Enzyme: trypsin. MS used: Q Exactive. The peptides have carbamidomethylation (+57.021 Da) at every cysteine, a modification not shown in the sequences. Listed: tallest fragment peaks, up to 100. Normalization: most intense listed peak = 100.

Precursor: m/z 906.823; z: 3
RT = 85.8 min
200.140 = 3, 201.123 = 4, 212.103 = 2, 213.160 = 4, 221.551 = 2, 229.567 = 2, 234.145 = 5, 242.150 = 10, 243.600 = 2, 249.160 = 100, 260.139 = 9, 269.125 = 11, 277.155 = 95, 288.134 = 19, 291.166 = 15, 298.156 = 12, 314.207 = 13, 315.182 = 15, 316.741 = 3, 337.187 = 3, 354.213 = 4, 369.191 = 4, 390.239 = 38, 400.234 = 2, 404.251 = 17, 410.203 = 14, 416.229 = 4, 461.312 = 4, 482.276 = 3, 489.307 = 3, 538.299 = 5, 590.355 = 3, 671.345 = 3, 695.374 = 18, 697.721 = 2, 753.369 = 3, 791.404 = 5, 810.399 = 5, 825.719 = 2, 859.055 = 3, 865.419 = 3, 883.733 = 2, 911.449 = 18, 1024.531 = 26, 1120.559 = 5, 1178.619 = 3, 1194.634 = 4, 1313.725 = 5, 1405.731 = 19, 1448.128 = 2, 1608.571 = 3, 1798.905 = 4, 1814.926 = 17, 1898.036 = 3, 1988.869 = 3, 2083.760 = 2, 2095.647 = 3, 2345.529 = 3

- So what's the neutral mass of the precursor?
  The neutral mass is 2717.447 Da, from (m/z − 1.00728) × 3.

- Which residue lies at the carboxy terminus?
  Lysine [K].

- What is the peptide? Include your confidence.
  YILVTWKPPSQPNGIITDYQLGSK, probability 0.99

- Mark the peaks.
  int(VT) = 201.123; int(PN) = 212.103; int(LV) = 213.160; y(2) = 234.145; int(QL) = 242.150; a(2) = 249.160; int(TW-CO) = 260.139; int(PNG) = 269.125; b(2) = 277.155; int(TW) = 288.134; y(3) = 291.166; int(LVT) = 314.207; int(WK) = 315.182; b(3) = 390.239; y(4) = 404.251; int(PPSQ) = 410.203; int(TWK) = 416.229; a(4) = 461.312; b(4) = 489.307; b(5) = 590.355; y(6) = 695.374; y(7) = 810.399; y(8) = 911.449; y(9) = 1024.531; y(11) = 1194.634; b(11) = 1313.725; y(13) = 1405.731; y(17) = 1814.926

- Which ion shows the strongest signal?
  m/z 249.160 is a(2): the first 2 residues (YI), charge 1+, minus CO.

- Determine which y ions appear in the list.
  y2, y3, y4, y6, y7, y8, y9, y11, y13 and y17.